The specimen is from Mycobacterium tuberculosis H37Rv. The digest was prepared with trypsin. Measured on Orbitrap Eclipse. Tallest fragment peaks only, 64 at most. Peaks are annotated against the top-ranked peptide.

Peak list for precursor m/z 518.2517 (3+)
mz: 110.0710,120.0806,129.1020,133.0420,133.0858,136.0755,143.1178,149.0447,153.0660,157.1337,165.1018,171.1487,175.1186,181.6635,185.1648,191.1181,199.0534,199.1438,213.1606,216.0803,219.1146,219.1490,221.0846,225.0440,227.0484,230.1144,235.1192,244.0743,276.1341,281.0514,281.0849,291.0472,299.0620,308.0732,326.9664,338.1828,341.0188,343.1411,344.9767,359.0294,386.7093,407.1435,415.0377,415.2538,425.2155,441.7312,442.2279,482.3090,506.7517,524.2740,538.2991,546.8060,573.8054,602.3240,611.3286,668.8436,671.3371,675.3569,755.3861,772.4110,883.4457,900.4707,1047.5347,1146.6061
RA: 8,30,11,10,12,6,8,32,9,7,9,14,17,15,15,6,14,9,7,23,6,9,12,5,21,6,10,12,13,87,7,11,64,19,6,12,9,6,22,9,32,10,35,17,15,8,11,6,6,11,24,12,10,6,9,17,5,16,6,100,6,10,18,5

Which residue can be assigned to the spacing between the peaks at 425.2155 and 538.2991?
The step is 113.0836; leucine or isoleucine (L/I) has residue mass 113.0841 and matches it.

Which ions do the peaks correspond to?
175.1186 y1 | 425.2155 y3 | 538.2991 y4 | 675.3569 y5 | 338.1828 y5^2 | 772.4110 y6 | 386.7093 y6^2 | 900.4707 y7 | 1047.5347 y8 | 524.2740 y8^2 | 1146.6061 y9 | 573.8054 y9^2 | 308.0732 b2 | 407.1435 b3 | 755.3861 y6-NH3 | 883.4457 y7-NH3 | 441.7312 y7-H2O^2 | 442.2279 y7-NH3^2 | 244.0743 b2-CH4SO | 343.1411 b3-CH4SO | 133.0420 a1 | 110.0710 H immonium | 120.0806 F immonium | 136.0755 Y immonium

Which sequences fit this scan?
C(cam)M(ox)VVFQPHLYSR
Estimated confidence: almost certain
Alternative assignments: nothing close

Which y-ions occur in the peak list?
y1, y3, y4, y5, y6, y7, y8 and y9.